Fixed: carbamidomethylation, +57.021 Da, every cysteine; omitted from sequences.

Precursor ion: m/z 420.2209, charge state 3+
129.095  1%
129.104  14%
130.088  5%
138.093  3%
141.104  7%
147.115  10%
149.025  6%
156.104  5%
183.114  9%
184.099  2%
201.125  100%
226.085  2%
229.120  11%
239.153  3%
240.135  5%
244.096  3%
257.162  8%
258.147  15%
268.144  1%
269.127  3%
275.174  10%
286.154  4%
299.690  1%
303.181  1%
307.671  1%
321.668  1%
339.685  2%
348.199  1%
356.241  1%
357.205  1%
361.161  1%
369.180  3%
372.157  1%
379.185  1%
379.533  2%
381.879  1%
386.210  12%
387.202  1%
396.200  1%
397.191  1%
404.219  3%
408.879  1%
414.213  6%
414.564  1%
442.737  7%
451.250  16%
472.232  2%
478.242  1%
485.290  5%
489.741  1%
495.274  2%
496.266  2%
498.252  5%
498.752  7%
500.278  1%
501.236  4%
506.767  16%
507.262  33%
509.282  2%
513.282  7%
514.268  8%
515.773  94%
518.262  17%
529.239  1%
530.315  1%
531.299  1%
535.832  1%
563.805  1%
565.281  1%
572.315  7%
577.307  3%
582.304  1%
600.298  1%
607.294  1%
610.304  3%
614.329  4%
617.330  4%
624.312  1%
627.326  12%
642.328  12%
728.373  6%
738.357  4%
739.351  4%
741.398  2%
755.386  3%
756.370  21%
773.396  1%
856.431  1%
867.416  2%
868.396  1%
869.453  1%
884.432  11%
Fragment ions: 129.10 -> y(1)-H2O | 130.09 -> y(1)-NH3 | 138.09 -> y(2) 2+ | 147.12 -> y(1) | 201.13 -> a(2) | 226.09 -> int NE-H2O | 229.12 -> b(2) | 244.10 -> int NE | 257.16 -> y(2)-H2O | 258.15 -> y(2)-NH3 | 268.14 -> int ER-H2O | 275.17 -> y(2) | 286.15 -> int ER | 321.67 -> b(5) 2+ | 372.16 -> int NEQ | 381.88 -> y(9) 3+ | 386.21 -> y(3)-H2O | 396.20 -> int ERQ-H2O | 404.22 -> y(3) | 414.21 -> int ERQ | 442.74 -> y(7)-NH3 2+ | 451.25 -> y(7) 2+ | 501.24 -> y(4)-NH3 | 506.77 -> y(8)-H2O 2+ | 507.26 -> y(8)-NH3 2+ | 513.28 -> int ERQV | 514.27 -> b(4) | 515.77 -> y(8) 2+ | 518.26 -> y(4) | 563.81 -> y(9)-NH3 2+ | 572.32 -> y(9) 2+ | 614.33 -> a(5) | 617.33 -> y(5) | 624.31 -> b(5)-H2O | 642.33 -> b(5) | 741.40 -> b(6)
Peptide candidates:
1) DLERQVNEQK | confident, 99%
Mods: none
Elemental formula: C51H87N17O20
Theoretical neutral mass: 1257.6313 Da
Matched intensity: 72%
Source protein: Axonemal dynein light intermediate polypeptide 1 (DNALI1, O14645)
Location: 202-211
Protein's organism: Homo sapiens
Observed mass: 1257.641 Da
Order taken from the database: none

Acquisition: Biological source: Homo sapiens. Digestion of the proteins employed trypsin. MS/MS fragmentation: HCD.